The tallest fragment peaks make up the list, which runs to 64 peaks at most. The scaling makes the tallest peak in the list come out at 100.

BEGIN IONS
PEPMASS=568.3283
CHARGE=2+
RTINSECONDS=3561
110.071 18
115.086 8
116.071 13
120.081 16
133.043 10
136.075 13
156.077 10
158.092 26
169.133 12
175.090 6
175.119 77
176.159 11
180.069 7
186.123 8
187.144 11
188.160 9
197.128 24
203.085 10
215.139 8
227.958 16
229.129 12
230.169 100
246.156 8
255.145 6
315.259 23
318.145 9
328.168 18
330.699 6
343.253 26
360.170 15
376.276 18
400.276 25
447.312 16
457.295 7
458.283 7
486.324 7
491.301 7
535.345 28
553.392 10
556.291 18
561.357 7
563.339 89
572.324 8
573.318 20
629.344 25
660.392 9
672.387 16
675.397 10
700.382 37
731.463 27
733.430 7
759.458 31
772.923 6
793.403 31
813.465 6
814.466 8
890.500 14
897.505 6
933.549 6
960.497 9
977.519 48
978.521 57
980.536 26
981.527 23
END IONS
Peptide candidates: {"(+229.16)-LGYPVMAR": "almost certain"}
Modified residues: a TMT 6/10/11-plex tag on the N-terminus
Explained intensity: 51%
Backbone bonds with an ion: 7 of 7
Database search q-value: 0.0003
Source protein: Multifunctional protein r (r, P05990)
Protein's organism: Drosophila melanogaster
Observed mass: 1134.642 Da
Labelled peaks: imm Y at 136.08 | y1-NH3 at 158.09 | y1 at 175.12 | y2-NH3 at 229.13 | tag ion at 230.17 | y2 at 246.16 | a1 at 315.26 | int GYP at 318.15 | int PVM at 328.17 | b1 at 343.25 | y3-NH3 at 360.17 | b2 at 400.28 | a3 at 535.35 | y5-NH3 at 556.29 | b3 at 563.34 | y5 at 573.32 | b4 at 660.39 | a5 at 731.46 | b5 at 759.46 | y7 at 793.40 | b6 at 890.50

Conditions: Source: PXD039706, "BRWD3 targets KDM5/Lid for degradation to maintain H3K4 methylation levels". Species: Drosophila melanogaster. Sample details: material: embryos; time: 18-24 h after egg laying; extract: anti-HA immunoprecipitation; mixed conditions: BRWD3-HA IP and Oregon-R control IP, 3 replicates each. The peptides result from digestion with trypsin. Instrument: Orbitrap Fusion, HCD.